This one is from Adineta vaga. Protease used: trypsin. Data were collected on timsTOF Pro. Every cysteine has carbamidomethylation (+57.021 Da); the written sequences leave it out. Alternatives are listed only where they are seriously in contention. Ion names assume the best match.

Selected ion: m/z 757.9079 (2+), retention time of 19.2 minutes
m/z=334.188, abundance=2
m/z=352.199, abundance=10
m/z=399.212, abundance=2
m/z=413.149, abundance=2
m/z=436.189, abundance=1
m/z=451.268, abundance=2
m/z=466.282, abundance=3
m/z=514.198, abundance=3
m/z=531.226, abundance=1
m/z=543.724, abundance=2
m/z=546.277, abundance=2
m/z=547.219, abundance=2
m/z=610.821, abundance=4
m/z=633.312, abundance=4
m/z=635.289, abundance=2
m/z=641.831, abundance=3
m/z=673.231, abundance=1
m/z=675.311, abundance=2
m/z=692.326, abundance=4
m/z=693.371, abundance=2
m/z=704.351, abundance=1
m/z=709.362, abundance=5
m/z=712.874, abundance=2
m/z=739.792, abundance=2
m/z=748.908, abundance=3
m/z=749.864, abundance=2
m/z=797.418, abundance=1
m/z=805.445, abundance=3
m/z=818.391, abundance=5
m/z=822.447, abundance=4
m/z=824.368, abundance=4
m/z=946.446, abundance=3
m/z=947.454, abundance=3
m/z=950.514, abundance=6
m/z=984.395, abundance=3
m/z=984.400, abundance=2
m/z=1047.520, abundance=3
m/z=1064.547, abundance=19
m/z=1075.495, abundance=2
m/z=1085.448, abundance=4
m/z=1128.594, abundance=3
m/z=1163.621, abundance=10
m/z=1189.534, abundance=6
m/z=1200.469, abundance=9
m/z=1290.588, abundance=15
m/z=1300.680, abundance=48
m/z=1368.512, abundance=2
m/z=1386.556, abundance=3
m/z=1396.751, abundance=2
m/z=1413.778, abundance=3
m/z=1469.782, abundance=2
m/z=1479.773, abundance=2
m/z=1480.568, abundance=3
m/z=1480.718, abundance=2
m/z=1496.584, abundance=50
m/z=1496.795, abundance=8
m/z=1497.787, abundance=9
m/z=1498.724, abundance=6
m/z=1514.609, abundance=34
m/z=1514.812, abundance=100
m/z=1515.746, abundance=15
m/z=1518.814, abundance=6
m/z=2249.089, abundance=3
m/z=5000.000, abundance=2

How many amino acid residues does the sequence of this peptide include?
It contains 12 residues.

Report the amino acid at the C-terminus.
Arginine, R.

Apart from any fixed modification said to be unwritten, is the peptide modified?
Negative.

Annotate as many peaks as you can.
466.282 y3 +YKR
709.362 y5 +NE
822.447 y6 +L
950.514 y7 +Q
1064.547 y8 +N
1163.621 y9 +V
1300.680 y10 +H
1413.778 y11 +L
352.199 b3 +TLH
451.268 b4 +V
693.371 b6 +NQ
692.326 y5-NH3
1047.520 y8-NH3
641.831 y10-H2O++
1396.751 y11-NH3
334.188 b3-H2O
748.908 p-H2O++
1514.812 p

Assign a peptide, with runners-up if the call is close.
TLHVNQLNEYKR
Probability correct: 99%